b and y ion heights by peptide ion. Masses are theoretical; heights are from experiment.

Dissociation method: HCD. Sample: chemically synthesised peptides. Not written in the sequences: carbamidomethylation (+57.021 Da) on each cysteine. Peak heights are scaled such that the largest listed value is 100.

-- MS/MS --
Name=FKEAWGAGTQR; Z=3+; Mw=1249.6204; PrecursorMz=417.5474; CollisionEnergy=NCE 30
175.119 (rel. int. 19) "y1+",
202.616 (rel. int. 3) "y3++",
231.127 (rel. int. 1) "y4++",
266.646 (rel. int. 2) "y5++",
276.171 (rel. int. 6) "b2+",
295.156 (rel. int. 5) "y6++",
303.178 (rel. int. 15) "y2+",
331.668 (rel. int. 4) "b5++",
360.179 (rel. int. 5) "b6++",
388.196 (rel. int. 1) "y7++",
395.698 (rel. int. 1) "b7++",
404.225 (rel. int. 18) "y3+",
405.213 (rel. int. 6) "b3+",
461.247 (rel. int. 100) "y4+",
476.250 (rel. int. 5) "b4+",
532.284 (rel. int. 27) "y5+",
552.283 (rel. int. 3) "y10++",
589.305 (rel. int. 55) "y6+",
662.330 (rel. int. 3) "b5+",
719.351 (rel. int. 12) "b6+",
775.385 (rel. int. 2) "y7+",
790.388 (rel. int. 1) "b7+",
846.422 (rel. int. 4) "y8+",
847.410 (rel. int. 2) "b8+",
975.464 (rel. int. 1) "y9+"

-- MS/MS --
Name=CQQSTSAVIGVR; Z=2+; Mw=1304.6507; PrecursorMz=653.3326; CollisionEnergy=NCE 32
175.119 (rel. int. 40) "y1+",
274.187 (rel. int. 7) "y2+",
289.096 (rel. int. 53) "b2+",
331.209 (rel. int. 37) "y3+",
417.155 (rel. int. 27) "b3+",
444.293 (rel. int. 29) "y4+",
543.361 (rel. int. 17) "y5+",
614.398 (rel. int. 26) "y6+",
701.430 (rel. int. 50) "y7+",
802.478 (rel. int. 42) "y8+",
889.510 (rel. int. 91) "y9+",
1017.569 (rel. int. 100) "y10+"

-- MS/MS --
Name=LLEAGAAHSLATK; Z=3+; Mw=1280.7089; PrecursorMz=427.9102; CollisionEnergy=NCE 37
147.113 (rel. int. 100) "y1+",
227.175 (rel. int. 33) "b2+",
248.160 (rel. int. 34) "y2+",
319.198 (rel. int. 29) "y3+",
328.690 (rel. int. 19) "y6++",
364.208 (rel. int. 25) "y7++",
399.727 (rel. int. 14) "y8++",
428.238 (rel. int. 49) "y9++",
432.282 (rel. int. 9) "y4+",
463.756 (rel. int. 13) "y10++",
519.314 (rel. int. 41) "y5+",
656.373 (rel. int. 33) "y6+",
727.410 (rel. int. 28) "y7+",
798.447 (rel. int. 10) "y8+",
855.468 (rel. int. 17) "y9+",
926.505 (rel. int. 16) "y10+"

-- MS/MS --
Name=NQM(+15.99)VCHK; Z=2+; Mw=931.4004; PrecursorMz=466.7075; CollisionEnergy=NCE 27
147.113 (rel. int. 29) "y1+",
243.109 (rel. int. 53) "b2+",
284.172 (rel. int. 20) "y2+",
390.144 (rel. int. 20) "b3+",
409.686 (rel. int. 30) "y6++",
444.202 (rel. int. 37) "y3+",
489.213 (rel. int. 9) "b4+",
543.271 (rel. int. 46) "y4+",
690.306 (rel. int. 100) "y5+"

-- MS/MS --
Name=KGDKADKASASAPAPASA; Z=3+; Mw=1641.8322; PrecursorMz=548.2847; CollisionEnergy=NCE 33
177.087 (rel. int. 35) "y2+",
186.124 (rel. int. 1) "b2+",
248.124 (rel. int. 2) "y3+",
301.151 (rel. int. 2) "b3+",
345.177 (rel. int. 19) "y4+",
372.206 (rel. int. 1) "b7++",
407.725 (rel. int. 1) "b8++",
416.214 (rel. int. 1) "y5+",
429.246 (rel. int. 2) "b4+",
451.241 (rel. int. 1) "b9++",
486.759 (rel. int. 2) "b10++",
500.283 (rel. int. 1) "b5+",
513.267 (rel. int. 1) "y6+",
530.275 (rel. int. 3) "b11++",
565.794 (rel. int. 23) "b12++",
584.304 (rel. int. 1) "y7+",
614.320 (rel. int. 14) "b13++",
615.310 (rel. int. 4) "b6+",
649.839 (rel. int. 100) "b14++",
698.365 (rel. int. 5) "b15++",
733.884 (rel. int. 17) "b16++",
743.405 (rel. int. 1) "b7+",
777.400 (rel. int. 1) "b17++",
814.442 (rel. int. 1) "b8+",
901.474 (rel. int. 1) "b9+",
972.511 (rel. int. 1) "b10+",
1059.543 (rel. int. 1) "b11+",
1130.580 (rel. int. 6) "b12+",
1227.633 (rel. int. 1) "b13+",
1298.670 (rel. int. 2) "b14+"

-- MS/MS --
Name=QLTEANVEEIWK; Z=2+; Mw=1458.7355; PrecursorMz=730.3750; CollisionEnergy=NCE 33
147.113 (rel. int. 45) "y1+",
242.150 (rel. int. 42) "b2+",
333.192 (rel. int. 100) "y2+",
343.198 (rel. int. 11) "b3+",
446.276 (rel. int. 34) "y3+",
575.319 (rel. int. 22) "y4+",
704.361 (rel. int. 39) "y5+",
803.430 (rel. int. 24) "y6+",
917.473 (rel. int. 35) "y7+",
988.510 (rel. int. 40) "y8+",
1117.552 (rel. int. 19) "y9+",
1218.600 (rel. int. 50) "y10+",
1331.684 (rel. int. 6) "y11+"

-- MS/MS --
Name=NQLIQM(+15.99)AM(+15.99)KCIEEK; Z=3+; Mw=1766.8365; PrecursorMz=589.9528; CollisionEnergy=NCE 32
147.113 (rel. int. 45) "y1+",
243.109 (rel. int. 93) "b2+",
276.155 (rel. int. 37) "y2+",
356.193 (rel. int. 30) "b3+",
403.707 (rel. int. 3) "y6++",
405.198 (rel. int. 13) "y3+",
469.277 (rel. int. 2) "b4+",
477.225 (rel. int. 4) "y7++",
512.744 (rel. int. 7) "y8++",
518.282 (rel. int. 8) "y4+",
586.261 (rel. int. 23) "y9++",
650.291 (rel. int. 51) "y10++",
678.313 (rel. int. 17) "y5+",
706.833 (rel. int. 100) "y11++",
744.371 (rel. int. 2) "b6+",
763.375 (rel. int. 72) "y12++",
806.408 (rel. int. 13) "y6+",
953.443 (rel. int. 7) "y7+",
1024.480 (rel. int. 13) "y8+",
1090.538 (rel. int. 1) "b9+",
1171.516 (rel. int. 8) "y9+",
1299.574 (rel. int. 2) "y10+"

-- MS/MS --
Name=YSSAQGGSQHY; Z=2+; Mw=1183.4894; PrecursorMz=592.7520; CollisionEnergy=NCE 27
251.103 (rel. int. 42) "b2+",
319.140 (rel. int. 14) "y2+",
388.670 (rel. int. 19) "y7++",
409.172 (rel. int. 9) "b4+",
467.704 (rel. int. 17) "y9++",
511.220 (rel. int. 8) "y10++",
534.231 (rel. int. 9) "y4+",
591.252 (rel. int. 17) "y5+",
648.274 (rel. int. 100) "y6+",
776.332 (rel. int. 32) "y7+",
847.369 (rel. int. 32) "y8+",
934.401 (rel. int. 80) "y9+",
1021.433 (rel. int. 50) "y10+"